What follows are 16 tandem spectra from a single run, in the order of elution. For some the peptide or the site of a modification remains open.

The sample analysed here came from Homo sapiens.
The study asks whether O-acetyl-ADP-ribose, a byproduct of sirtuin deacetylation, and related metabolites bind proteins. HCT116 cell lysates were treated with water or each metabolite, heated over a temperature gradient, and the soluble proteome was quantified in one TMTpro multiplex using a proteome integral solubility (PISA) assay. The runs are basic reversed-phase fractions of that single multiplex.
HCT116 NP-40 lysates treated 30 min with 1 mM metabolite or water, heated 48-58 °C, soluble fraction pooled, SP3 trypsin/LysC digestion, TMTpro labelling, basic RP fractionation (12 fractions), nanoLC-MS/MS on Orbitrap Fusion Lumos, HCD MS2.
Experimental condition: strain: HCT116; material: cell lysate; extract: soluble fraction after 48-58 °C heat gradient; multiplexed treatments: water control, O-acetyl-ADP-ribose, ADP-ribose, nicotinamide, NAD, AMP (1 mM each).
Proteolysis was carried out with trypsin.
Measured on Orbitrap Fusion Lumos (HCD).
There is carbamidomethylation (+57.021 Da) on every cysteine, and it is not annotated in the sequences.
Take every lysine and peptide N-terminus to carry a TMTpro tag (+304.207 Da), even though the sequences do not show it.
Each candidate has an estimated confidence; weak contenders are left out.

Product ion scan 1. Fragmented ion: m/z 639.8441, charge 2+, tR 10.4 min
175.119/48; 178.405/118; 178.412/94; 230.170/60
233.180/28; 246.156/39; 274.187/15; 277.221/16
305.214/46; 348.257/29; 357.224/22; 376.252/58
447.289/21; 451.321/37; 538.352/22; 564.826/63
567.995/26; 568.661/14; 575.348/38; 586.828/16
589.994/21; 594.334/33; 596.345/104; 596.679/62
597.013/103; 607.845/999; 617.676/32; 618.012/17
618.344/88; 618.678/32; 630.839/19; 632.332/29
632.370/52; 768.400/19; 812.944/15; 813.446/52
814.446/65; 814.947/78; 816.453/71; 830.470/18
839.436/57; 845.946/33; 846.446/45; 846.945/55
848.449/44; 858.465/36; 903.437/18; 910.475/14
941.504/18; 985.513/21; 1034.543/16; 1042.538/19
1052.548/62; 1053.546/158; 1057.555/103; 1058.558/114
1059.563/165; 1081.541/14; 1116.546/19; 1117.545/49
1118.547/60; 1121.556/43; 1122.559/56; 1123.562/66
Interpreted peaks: 175.119 -> y1, 274.187 -> y2, 903.437 -> y9, 376.252 -> b1, 447.289 -> b2, 575.348 -> b4, 632.370 -> b5, 858.465 -> b7, 357.224 -> y3-CH4SO, 768.400 -> y8-CH4SO, 839.436 -> y9-CH4SO, 941.504 -> b8-CH4SO, 348.257 -> a1, 830.470 -> a7, 607.845 -> prec-CH4SO 2+, 630.839 -> prec-H2O 2+, 305.214 -> cleaved tag
Interpretation: AAGAGPEM[Oxidation]VR (0.90)
Modifications: oxidation on M8; Molecular formula: C47[13C]7H92N14[15N]2O17S; Taxon: Homo sapiens

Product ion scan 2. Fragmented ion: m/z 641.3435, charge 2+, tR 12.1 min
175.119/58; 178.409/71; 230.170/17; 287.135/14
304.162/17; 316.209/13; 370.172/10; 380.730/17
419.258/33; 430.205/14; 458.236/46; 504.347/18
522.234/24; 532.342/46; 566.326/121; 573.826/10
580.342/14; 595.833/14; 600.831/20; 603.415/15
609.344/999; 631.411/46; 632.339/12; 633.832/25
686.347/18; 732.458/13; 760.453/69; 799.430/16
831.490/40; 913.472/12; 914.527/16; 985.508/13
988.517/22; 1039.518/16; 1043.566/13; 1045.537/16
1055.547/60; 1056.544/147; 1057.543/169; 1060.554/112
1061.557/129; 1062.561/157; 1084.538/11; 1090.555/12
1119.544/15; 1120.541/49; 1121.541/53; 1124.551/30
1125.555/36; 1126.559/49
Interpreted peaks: 175.119 -> y1, 304.162 -> y2, 522.234 -> y4, 419.258 -> b1, 532.342 -> b2, 631.411 -> b3, 760.453 -> b4, 831.490 -> b5, 287.135 -> y2-NH3, 458.236 -> y4-CH4SO, 686.347 -> y6-CH4SO, 799.430 -> y7-CH4SO, 914.527 -> b6-CH4SO, 1043.566 -> b7-CH4SO, 504.347 -> a2, 603.415 -> a3, 732.458 -> a4, 609.344 -> prec-CH4SO 2+, 632.339 -> prec-H2O 2+
Interpretation: NIVEAM[Oxidation]ER (0.90)
Modifications: oxidation on M6; Molecular formula: C47[13C]7H93N13[15N]2O18S; Taxon: Homo sapiens

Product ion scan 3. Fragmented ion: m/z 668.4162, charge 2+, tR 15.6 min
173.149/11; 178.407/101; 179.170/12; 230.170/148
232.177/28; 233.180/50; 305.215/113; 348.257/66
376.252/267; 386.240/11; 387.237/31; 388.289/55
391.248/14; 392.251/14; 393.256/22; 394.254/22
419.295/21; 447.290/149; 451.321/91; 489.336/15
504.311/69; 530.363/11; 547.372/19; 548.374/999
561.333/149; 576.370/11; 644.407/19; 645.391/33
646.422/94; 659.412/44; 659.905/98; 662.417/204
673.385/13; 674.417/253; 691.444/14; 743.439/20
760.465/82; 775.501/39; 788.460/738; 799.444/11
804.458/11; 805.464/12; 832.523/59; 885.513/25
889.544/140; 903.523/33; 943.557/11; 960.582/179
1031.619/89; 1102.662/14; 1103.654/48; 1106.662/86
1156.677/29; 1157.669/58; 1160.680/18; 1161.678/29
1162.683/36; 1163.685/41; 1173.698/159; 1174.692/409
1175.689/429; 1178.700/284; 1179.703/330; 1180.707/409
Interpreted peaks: 451.321 -> y1, 548.374 -> y2, 662.417 -> y3, 775.501 -> y4, 832.523 -> y5, 889.544 -> y6, 960.582 -> y7, 376.252 -> b1, 447.290 -> b2, 504.311 -> b3, 561.333 -> b4, 674.417 -> b5, 788.460 -> b6, 885.513 -> b7, 530.363 -> y2-H2O, 644.407 -> y3-H2O, 645.391 -> y3-NH3, 943.557 -> y7-NH3, 348.257 -> a1, 419.295 -> a2, 646.422 -> a5, 760.465 -> a6, 659.412 -> prec-H2O 2+, 659.905 -> prec-NH3 2+, 305.215 -> cleaved tag
Interpretation: AAGGLNPK (0.99)
Modifications: only the fixed ones; Molecular formula: C47[13C]14H104N12[15N]4O16; Taxon: Homo sapiens

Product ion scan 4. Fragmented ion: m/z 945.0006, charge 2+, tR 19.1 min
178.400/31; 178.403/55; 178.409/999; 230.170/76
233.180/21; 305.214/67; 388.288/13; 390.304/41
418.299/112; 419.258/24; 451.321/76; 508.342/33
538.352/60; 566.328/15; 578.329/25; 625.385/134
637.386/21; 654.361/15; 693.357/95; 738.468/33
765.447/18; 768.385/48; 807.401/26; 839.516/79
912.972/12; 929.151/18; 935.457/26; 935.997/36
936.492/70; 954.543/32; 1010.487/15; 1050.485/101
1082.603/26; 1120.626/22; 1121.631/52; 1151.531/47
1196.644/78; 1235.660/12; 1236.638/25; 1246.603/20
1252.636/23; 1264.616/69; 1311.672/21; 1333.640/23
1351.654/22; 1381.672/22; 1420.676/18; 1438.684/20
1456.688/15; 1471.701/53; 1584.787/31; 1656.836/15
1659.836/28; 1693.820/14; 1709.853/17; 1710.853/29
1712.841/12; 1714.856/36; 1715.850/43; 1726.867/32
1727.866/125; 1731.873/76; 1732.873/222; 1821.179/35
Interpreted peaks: 451.321 -> y1, 538.352 -> y2, 625.385 -> y3, 738.468 -> y4, 839.516 -> y5, 954.543 -> y6, 1082.603 -> y7, 1196.644 -> y8, 1311.672 -> y9, 1471.701 -> y10, 418.299 -> b1, 578.329 -> b2, 693.357 -> b3, 807.401 -> b4, 935.457 -> b5, 1050.485 -> b6, 1151.531 -> b7, 1264.616 -> b8, 1351.654 -> b9, 1438.684 -> b10, 1246.603 -> b8-H2O, 1333.640 -> b9-H2O, 1420.676 -> b10-H2O, 390.304 -> a1, 935.997 -> prec-H2O 2+, 936.492 -> prec-NH3 2+, 305.214 -> cleaved tag
Interpretation: ICDNQDTISSK (0.99)
Modifications: only the fixed ones; Molecular formula: C66[13C]14H135N17[15N]4O28S; Taxon: Bos taurus

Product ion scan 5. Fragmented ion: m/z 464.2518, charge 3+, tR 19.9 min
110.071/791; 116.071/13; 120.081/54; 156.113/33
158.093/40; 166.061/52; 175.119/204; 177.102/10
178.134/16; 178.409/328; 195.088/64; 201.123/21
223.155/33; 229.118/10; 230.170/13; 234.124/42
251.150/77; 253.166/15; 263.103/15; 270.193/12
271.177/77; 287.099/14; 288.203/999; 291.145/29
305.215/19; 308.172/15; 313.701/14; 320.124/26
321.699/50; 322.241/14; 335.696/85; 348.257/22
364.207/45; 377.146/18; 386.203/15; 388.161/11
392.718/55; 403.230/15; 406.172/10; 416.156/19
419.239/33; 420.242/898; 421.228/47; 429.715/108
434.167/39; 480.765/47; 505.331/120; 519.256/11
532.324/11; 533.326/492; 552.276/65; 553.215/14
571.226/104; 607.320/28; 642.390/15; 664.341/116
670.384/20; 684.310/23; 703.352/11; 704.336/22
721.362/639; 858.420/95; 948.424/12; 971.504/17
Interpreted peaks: 175.119 -> y1, 288.203 -> y2, 403.230 -> y3, 607.320 -> y5, 664.341 -> y6, 721.362 -> y7, 858.420 -> y8, 429.715 -> y8 2+, 971.504 -> y9, 420.242 -> b1, 533.326 -> b2, 670.384 -> b3, 335.696 -> b3 2+, 364.207 -> b4 2+, 392.718 -> b5 2+, 421.228 -> b6 2+, 552.276 -> b8 2+, 158.093 -> y1-NH3, 270.193 -> y2-H2O, 271.177 -> y2-NH3, 386.203 -> y3-NH3, 703.352 -> y7-H2O, 704.336 -> y7-NH3, 505.331 -> a2, 642.390 -> a3, 195.088 -> int(HG), 201.123 -> int(DL-CO), 223.155 -> int(IH-CO), 229.118 -> int(DL), 251.150 -> int(IH), 263.103 -> int(FD), 308.172 -> int(IHG), 320.124 -> int(GFD), 377.146 -> int(GGFD), 110.071 -> Imm-H, 120.081 -> Imm-F, 305.215 -> cleaved tag
Interpretation: DIHGGGFDLR (0.99)
Modifications: only the fixed ones; Molecular formula: C55[13C]7H96N16[15N]2O18; Taxon: Homo sapiens

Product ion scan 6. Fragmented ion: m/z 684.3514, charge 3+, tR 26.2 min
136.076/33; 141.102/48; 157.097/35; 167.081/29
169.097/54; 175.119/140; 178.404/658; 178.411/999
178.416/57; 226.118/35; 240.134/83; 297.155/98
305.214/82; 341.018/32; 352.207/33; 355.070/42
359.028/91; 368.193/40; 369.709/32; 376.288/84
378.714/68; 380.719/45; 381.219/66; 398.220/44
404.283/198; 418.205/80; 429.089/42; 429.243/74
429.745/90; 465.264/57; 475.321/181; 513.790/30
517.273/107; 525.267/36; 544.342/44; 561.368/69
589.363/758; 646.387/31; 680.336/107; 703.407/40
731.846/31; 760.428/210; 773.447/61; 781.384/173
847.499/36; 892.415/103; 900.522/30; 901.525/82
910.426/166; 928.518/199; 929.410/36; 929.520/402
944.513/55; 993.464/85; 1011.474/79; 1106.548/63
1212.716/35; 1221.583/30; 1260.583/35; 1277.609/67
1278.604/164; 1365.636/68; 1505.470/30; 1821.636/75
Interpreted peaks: 175.119 -> y1, 418.205 -> y3, 517.273 -> y4, 680.336 -> y5, 781.384 -> y6, 910.426 -> y7, 1011.474 -> y8, 1221.583 -> y10, 1278.604 -> y11, 1365.636 -> y12, 731.846 -> y13 2+, 404.283 -> b1, 475.321 -> b2, 589.363 -> b3, 773.447 -> b5, 892.415 -> y7-H2O, 993.464 -> y8-H2O, 1106.548 -> y9-H2O, 1260.583 -> y11-H2O, 376.288 -> a1, 561.368 -> a3, 136.076 -> Imm-Y, 305.214 -> cleaved tag
Interpretation: VANPSGN[Ammonia-loss]LTETYVQDR (0.55)

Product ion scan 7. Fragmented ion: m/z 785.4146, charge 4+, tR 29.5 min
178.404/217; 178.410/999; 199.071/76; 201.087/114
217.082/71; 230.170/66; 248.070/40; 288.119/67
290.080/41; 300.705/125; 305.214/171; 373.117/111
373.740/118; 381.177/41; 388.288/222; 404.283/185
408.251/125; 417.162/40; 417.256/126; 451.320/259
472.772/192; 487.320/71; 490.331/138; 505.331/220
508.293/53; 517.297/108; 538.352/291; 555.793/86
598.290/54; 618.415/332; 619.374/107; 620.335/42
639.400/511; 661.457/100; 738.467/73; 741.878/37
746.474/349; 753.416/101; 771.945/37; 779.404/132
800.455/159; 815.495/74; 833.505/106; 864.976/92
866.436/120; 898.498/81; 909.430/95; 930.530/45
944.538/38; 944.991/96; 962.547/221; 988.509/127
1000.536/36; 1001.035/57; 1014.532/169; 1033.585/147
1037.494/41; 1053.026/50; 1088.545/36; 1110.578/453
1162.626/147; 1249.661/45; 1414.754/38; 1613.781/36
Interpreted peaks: 451.320 -> y1, 538.352 -> y2, 639.400 -> y3, 738.467 -> y4, 898.498 -> y5, 1110.578 -> y7, 555.793 -> y7 2+, 771.945 -> y8 2+, 800.455 -> y9 2+, 864.976 -> y10 2+, 944.991 -> y11 2+, 988.509 -> y12 2+, 1053.026 -> y13 2+, 1088.545 -> y14 2+, 404.283 -> b1, 505.331 -> b2, 618.415 -> b3, 746.474 -> b4, 833.505 -> b5, 962.547 -> b6, 1033.585 -> b7, 1162.626 -> b8, 1249.661 -> b9, 1014.532 -> b13 2+, 487.320 -> b2-H2O, 815.495 -> b5-H2O, 944.538 -> b6-H2O, 199.071 -> int(SE-H2O), 201.087 -> int(EA), 217.082 -> int(SE), 248.070 -> int(SC), 288.119 -> int(SEA), 290.080 -> int(CE), 373.117 -> int(PDC), 417.162 -> int(SEAE), 490.331 -> int(GK), 619.374 -> int(EGK), 779.404 -> int(CEGK), 305.214 -> cleaved tag
Interpretation: VTLQSEAESCEGKPDCVTSK isolated at M+1 (0.99)
Modifications: only the fixed ones; Molecular formula: C113[13C]21H224N28[15N]6O46S2; Taxon: Homo sapiens

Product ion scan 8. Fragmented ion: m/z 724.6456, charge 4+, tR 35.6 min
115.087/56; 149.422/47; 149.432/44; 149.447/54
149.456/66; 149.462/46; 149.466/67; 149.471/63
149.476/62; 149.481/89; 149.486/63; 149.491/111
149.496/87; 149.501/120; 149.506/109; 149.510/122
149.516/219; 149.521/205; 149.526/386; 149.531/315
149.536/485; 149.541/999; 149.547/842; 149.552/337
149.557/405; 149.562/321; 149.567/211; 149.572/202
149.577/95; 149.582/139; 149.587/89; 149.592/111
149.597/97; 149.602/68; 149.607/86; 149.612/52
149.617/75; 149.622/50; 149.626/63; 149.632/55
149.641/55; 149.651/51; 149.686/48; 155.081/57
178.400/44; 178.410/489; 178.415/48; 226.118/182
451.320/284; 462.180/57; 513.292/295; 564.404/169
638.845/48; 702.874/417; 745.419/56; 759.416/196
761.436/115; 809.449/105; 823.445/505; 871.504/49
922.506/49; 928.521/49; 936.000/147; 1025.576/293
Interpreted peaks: 451.320 -> y1, 564.404 -> y2, 871.504 -> y4, 928.521 -> y5, 1025.576 -> y6, 513.292 -> y6 2+, 638.845 -> b9 2+, 702.874 -> b10 2+, 759.416 -> b11 2+, 823.445 -> b12 2+, 936.000 -> b14 2+, 462.180 -> int(PGFC)
Interpretation: AQTTRPESTQIQPQPGFCIK (0.90)
Modifications: only the fixed ones; Molecular formula: C114[13C]14H209N31[15N]4O38S; Taxon: Homo sapiens

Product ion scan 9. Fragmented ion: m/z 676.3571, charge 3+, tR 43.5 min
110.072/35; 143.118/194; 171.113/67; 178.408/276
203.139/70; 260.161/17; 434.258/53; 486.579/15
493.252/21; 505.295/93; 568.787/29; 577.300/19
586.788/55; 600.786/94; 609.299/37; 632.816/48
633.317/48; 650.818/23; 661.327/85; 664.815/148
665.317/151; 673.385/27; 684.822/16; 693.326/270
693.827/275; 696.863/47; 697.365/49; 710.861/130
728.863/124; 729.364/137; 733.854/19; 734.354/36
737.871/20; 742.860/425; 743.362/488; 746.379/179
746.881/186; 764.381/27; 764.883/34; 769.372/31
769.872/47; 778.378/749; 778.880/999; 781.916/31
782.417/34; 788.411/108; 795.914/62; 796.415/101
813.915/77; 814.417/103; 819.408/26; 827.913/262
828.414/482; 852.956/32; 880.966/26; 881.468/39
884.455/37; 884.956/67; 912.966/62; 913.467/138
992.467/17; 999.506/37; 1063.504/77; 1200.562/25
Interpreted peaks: 203.139 -> y2, 260.161 -> y3, 434.258 -> b1, 505.295 -> b2, 673.385 -> b4, 788.411 -> b5, 992.467 -> b7, 1063.504 -> b8, 1200.562 -> b9, 600.786 -> b9 2+, 664.815 -> b10 2+, 693.326 -> b11 2+, 742.860 -> b12 2+, 778.378 -> b13 2+, 827.913 -> b14 2+, 884.455 -> b15 2+, 912.966 -> b16 2+, 999.506 -> b8-CH4SO, 733.854 -> b12-H2O 2+, 734.354 -> b12-NH3 2+, 769.372 -> b13-H2O 2+, 769.872 -> b13-NH3 2+, 819.408 -> b14-NH3 2+, 110.072 -> Imm-H, 665.317 -> b10 2+ iso1, 693.827 -> b11 2+ iso1, 743.362 -> b12 2+ iso1, 778.880 -> b13 2+ iso1, 828.414 -> b14 2+ iso1, 884.956 -> b15 2+ iso1
Interpretation: EAPADM[Oxidation]GAHQGVAVLGIA (0.99)
Modifications: oxidation on M6; Molecular formula: C81[13C]7H144N22[15N]2O28S; Taxon: Homo sapiens

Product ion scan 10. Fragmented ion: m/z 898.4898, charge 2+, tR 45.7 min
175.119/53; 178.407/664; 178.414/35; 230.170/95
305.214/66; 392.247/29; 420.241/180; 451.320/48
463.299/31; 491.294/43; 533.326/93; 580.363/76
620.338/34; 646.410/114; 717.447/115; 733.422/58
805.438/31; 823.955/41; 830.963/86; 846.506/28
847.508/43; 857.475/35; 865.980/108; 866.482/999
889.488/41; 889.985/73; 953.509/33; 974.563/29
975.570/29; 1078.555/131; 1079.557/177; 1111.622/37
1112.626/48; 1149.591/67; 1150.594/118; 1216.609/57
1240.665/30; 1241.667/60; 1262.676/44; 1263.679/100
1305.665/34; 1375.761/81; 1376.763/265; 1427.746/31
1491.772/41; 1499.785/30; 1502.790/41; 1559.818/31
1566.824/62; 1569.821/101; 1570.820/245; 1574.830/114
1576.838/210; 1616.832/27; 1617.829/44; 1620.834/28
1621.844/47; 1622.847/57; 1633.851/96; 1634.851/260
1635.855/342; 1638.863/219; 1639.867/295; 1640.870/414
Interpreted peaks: no ion series assigned
Interpretation: unknown

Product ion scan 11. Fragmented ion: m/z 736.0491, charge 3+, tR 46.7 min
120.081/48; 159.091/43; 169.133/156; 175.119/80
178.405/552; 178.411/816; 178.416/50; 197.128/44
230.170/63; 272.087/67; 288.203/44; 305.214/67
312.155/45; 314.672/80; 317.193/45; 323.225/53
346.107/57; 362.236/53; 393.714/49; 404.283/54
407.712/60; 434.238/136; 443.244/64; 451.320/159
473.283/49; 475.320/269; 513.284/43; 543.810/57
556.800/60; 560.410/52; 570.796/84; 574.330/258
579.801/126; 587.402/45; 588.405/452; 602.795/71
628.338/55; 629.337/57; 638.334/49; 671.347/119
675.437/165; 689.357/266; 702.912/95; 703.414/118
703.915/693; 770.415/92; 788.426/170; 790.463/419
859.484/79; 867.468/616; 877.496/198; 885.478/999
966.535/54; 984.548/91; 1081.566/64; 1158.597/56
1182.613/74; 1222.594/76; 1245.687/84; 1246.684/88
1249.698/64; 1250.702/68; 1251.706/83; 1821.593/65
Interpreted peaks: 175.119 -> y1, 317.193 -> y3, 473.283 -> y5, 574.330 -> y6, 689.357 -> y7, 788.426 -> y8, 885.478 -> y9, 443.244 -> y9 2+, 984.548 -> y10, 1081.566 -> y11, 1182.613 -> y12, 362.236 -> b1, 475.320 -> b2, 588.405 -> b3, 675.437 -> b4, 790.463 -> b5, 877.496 -> b6, 1222.594 -> b9, 671.347 -> y7-H2O, 770.415 -> y8-H2O, 867.468 -> y9-H2O, 434.238 -> y9-H2O 2+, 966.535 -> y10-H2O, 859.484 -> b6-H2O, 1158.597 -> b9-CH4SO, 560.410 -> a3, 169.133 -> int(VP-CO), 197.128 -> int(VP), 312.155 -> int(PVD), 346.107 -> int(M[Oxidation]TD[Dehydrated]), 305.214 -> cleaved tag
Interpretation: GLLSDSM[Oxidation]TD[Dehydrated]VPVDTGVAAR (0.70) or GLLSDSM[Oxidation]T[Dehydrated]DVPVDTGVAAR (0.15)
The doubt is over which residue is modified.
Taxon: Homo sapiens

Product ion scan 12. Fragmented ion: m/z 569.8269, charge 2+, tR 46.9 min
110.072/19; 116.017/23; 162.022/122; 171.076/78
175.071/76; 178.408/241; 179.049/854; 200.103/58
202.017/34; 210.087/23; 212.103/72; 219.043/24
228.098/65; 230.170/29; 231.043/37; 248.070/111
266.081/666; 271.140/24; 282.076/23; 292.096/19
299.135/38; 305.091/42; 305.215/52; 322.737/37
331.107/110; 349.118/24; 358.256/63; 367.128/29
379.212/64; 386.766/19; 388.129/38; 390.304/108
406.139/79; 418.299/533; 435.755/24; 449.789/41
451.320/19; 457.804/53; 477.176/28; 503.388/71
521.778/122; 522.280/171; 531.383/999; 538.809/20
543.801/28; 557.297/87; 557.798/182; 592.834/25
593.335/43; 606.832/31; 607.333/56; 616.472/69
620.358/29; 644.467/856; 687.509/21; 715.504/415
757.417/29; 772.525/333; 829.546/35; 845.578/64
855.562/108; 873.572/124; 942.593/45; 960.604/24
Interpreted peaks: 179.049 -> y1, 266.081 -> y2, 367.128 -> y3, 418.299 -> b1, 531.383 -> b2, 644.467 -> b3, 715.504 -> b4, 772.525 -> b5, 873.572 -> b6, 960.604 -> b7, 248.070 -> y2-H2O, 349.118 -> y3-H2O, 406.139 -> y4-H2O, 477.176 -> y5-H2O, 855.562 -> b6-H2O, 942.593 -> b7-H2O, 390.304 -> a1, 503.388 -> a2, 616.472 -> a3, 687.509 -> a4, 845.578 -> a6, 305.215 -> cleaved tag
Interpretation: LIIAGTSC (0.99)
Modifications: only the fixed ones; Molecular formula: C43[13C]7H88N10[15N]2O15S; Taxon: Homo sapiens

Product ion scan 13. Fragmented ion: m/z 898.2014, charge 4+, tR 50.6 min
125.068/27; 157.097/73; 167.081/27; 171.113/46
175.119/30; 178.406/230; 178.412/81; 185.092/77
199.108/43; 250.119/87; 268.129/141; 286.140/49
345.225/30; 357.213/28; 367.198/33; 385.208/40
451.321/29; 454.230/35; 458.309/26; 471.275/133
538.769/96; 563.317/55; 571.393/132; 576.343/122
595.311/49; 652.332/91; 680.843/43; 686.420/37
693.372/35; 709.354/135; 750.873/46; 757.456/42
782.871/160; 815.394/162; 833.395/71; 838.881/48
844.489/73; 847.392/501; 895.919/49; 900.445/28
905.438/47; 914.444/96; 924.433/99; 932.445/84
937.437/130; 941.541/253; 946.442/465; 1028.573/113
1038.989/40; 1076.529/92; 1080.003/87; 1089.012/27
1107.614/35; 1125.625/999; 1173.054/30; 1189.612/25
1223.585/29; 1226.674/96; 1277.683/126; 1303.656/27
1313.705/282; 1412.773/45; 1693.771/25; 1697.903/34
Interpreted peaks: 175.119 -> y1, 345.225 -> y3, 458.309 -> y4, 571.393 -> y5, 686.420 -> y6, 757.456 -> y7, 844.489 -> y8, 941.541 -> y9, 471.275 -> y9 2+, 1028.573 -> y10, 1125.625 -> y11, 563.317 -> y11 2+, 1226.674 -> y12, 1313.705 -> y13, 1412.773 -> y14, 1697.903 -> y17, 576.343 -> b2, 1076.529 -> b7, 538.769 -> b7 2+, 1189.612 -> b8, 595.311 -> b8 2+, 1303.656 -> b9, 652.332 -> b9 2+, 680.843 -> b10 2+, 709.354 -> b11 2+, 782.871 -> b12 2+, 1693.771 -> b13, 847.392 -> b13 2+, 895.919 -> b14 2+, 946.442 -> b15 2+, 1089.012 -> b18 2+, 1107.614 -> y11-H2O, 838.881 -> b13-NH3 2+, 937.437 -> b15-H2O 2+, 1080.003 -> b18-H2O 2+, 1173.054 -> b20-H2O 2+, 1223.585 -> b21-H2O 2+, 157.097 -> int(PS-CO), 167.081 -> int(PS-H2O), 171.113 -> int(LG), 185.092 -> int(PS), 199.108 -> int(PT), 268.129 -> int(TPS-H2O), 286.140 -> int(TPS), 385.208 -> int(PSTV)
Interpretation: RDPSSNDINGGM[Oxidation]EPTPSTVSTPSPSADLLGLR isolated at M+1 (0.99)
Modifications: oxidation on M12; Molecular formula: C143[13C]7H247N41[15N]2O56S; Taxon: Homo sapiens

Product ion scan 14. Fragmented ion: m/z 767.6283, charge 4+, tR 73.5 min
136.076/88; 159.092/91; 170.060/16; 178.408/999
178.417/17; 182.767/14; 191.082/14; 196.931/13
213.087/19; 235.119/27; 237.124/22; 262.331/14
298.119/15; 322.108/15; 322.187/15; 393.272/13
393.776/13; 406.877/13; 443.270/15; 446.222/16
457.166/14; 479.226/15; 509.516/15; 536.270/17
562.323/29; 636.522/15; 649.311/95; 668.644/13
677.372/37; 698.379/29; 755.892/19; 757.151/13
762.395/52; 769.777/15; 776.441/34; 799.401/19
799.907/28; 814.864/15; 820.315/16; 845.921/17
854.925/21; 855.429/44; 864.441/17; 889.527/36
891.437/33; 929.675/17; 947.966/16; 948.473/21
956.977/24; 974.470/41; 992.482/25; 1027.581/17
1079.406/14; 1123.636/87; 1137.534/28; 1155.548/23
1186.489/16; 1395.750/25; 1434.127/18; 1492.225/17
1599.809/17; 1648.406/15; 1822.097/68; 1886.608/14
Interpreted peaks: 322.187 -> y2, 677.372 -> y5, 776.441 -> y6, 889.527 -> y7, 1123.636 -> y9, 562.323 -> y9 2+, 1395.750 -> y12, 698.379 -> y12 2+, 755.892 -> y13 2+, 799.401 -> y14 2+, 649.311 -> b3, 762.395 -> b4, 891.437 -> b5, 992.482 -> b6, 1155.548 -> b7, 854.925 -> y15-NH3 2+, 947.966 -> y16-NH3 2+, 974.470 -> b6-H2O, 1137.534 -> b7-H2O, 136.076 -> Imm-Y, 159.092 -> Imm-W, 799.907 -> y14 2+ iso1, 855.429 -> y15-NH3 2+ iso1, 948.473 -> y16-NH3 2+ iso1
Interpretation: DDNLETYWQSDGSQPHLVNIQFR isolated at M+1 (0.99)
Modifications: only the fixed ones; Molecular formula: C129[13C]7H201N35[15N]2O44; Taxon: Homo sapiens

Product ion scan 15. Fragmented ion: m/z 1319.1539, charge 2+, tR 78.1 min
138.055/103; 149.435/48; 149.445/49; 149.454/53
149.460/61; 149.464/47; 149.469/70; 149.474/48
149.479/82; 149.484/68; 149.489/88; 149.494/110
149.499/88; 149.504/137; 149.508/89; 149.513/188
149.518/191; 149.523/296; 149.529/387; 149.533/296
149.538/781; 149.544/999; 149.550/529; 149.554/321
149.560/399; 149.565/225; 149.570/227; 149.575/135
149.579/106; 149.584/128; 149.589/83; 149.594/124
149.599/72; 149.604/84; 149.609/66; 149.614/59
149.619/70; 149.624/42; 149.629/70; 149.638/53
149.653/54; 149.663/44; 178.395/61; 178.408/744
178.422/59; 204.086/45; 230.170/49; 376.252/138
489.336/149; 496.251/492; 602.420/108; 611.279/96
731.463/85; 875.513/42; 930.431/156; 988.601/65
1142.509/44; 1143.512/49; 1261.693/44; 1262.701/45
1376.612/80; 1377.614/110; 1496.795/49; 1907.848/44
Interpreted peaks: 496.251 -> y4, 611.279 -> y5, 930.431 -> y8, 1142.509 -> y10, 1376.612 -> y12, 376.252 -> b1, 489.336 -> b2, 602.420 -> b3, 731.463 -> b4, 875.513 -> b6, 988.601 -> b7, 1261.693 -> b10, 1143.512 -> y10 iso1, 1262.701 -> b10 iso1, 1377.614 -> y12 iso1
Interpretation: ALIESGLGTDFSPDVGYN[Deamidated]GYTR (0.99)
Modifications: deamidation on N18; Molecular formula: C111[13C]7H178N26[15N]2O40; Taxon: Homo sapiens

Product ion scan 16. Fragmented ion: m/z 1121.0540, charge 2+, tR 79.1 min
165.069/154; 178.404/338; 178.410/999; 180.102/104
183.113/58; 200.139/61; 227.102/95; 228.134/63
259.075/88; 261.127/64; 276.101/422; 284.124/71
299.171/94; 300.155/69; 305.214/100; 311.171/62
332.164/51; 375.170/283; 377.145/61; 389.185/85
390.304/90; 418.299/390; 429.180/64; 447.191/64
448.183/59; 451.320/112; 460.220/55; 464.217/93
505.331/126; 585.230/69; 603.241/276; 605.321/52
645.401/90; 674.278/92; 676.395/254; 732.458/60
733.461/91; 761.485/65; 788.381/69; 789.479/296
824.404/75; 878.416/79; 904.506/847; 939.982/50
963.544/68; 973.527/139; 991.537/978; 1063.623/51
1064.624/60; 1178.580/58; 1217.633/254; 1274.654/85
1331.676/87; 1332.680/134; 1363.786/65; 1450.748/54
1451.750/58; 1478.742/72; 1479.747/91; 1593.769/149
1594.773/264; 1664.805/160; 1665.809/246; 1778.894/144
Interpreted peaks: 464.217 -> y4, 418.299 -> b1, 505.331 -> b2, 676.395 -> b4, 789.479 -> b5, 904.506 -> b6, 991.537 -> b7, 1217.633 -> b9, 1274.654 -> b10, 1331.676 -> b11, 1478.742 -> b12, 1593.769 -> b13, 1664.805 -> b14, 299.171 -> y3-H2O, 300.155 -> y3-NH3, 447.191 -> y4-NH3, 973.527 -> b7-H2O, 390.304 -> a1, 761.485 -> a5, 963.544 -> a7, 1450.748 -> a12, 200.139 -> int(NL-CO), 227.102 -> int(PE), 228.134 -> int(NL), 261.127 -> int(IM[Oxidation]), 276.101 -> int(M[Oxidation]Q), 284.124 -> int(PEG), 332.164 -> int(AIM[Oxidation]), 375.170 -> int(M[Oxidation]QV), 377.145 -> int(GGFD), 389.185 -> int(IM[Oxidation]Q), 460.220 -> int(AIM[Oxidation]Q), 603.241 -> int(PEGGFD), 305.214 -> cleaved tag, 1332.680 -> b11 iso1, 1451.750 -> a12 iso1, 1479.747 -> b12 iso1, 1594.773 -> b13 iso1, 1665.809 -> b14 iso1
Interpretation: ISGNLDSPEGGFDAIM[Oxidation]QVA (0.99)
Modifications: oxidation on M16; Molecular formula: C90[13C]7H154N22[15N]2O34S; Taxon: Homo sapiens